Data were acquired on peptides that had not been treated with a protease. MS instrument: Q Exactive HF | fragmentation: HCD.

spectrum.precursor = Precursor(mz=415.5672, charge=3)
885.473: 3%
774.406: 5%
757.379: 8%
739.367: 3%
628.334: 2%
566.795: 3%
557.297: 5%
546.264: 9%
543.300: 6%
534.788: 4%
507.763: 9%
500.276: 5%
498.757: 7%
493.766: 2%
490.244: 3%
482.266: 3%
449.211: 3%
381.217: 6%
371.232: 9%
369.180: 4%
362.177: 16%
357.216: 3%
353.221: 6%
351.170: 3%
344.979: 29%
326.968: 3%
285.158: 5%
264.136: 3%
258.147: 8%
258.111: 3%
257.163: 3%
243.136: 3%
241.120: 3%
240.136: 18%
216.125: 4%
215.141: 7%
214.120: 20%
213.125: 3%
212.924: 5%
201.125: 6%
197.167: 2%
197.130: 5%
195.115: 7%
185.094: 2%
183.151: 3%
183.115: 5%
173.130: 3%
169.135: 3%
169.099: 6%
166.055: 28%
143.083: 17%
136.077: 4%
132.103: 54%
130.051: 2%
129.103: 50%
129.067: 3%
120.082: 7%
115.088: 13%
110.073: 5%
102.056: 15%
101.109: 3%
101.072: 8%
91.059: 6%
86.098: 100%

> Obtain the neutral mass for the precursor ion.
That works out to 1243.680 Da: (m/z − 1.00728) × 3.

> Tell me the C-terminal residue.
Leucine or isoleucine, L/I.

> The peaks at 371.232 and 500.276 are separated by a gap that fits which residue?
Gap of 129.044 observed, consistent with residue mass 129.043 for glutamate (E).

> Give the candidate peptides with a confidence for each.
KELEQEKEVL
Est. probability: 99%

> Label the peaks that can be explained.
| m/z | ion |
|---|---|
| 86.098 | imm L/I |
| 132.103 | y1 |
| 240.136 | b2-H2O |
| 102.056 | imm E |
| 371.232 | b3 |
| 507.763 | b8++ |
| 258.147 | b2 |
| 757.379 | b6 |
| 101.072 | imm Q |
| 215.141 | int EL-CO |
| 498.757 | b8-H2O++ |
| 353.221 | b3-H2O |
| 500.276 | b4 |
| 557.297 | b9++ |
| 739.367 | b6-H2O |
| 101.109 | a1 |
| 482.266 | b4-H2O |
| 241.120 | b2-NH3 |
| 243.136 | int EL |
| 357.216 | int KEV |
| 885.473 | b7 |
| 258.111 | int EQ |
| 628.334 | b5 |

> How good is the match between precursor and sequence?
Expected m/z 415.5626; deviation +11.1 ppm.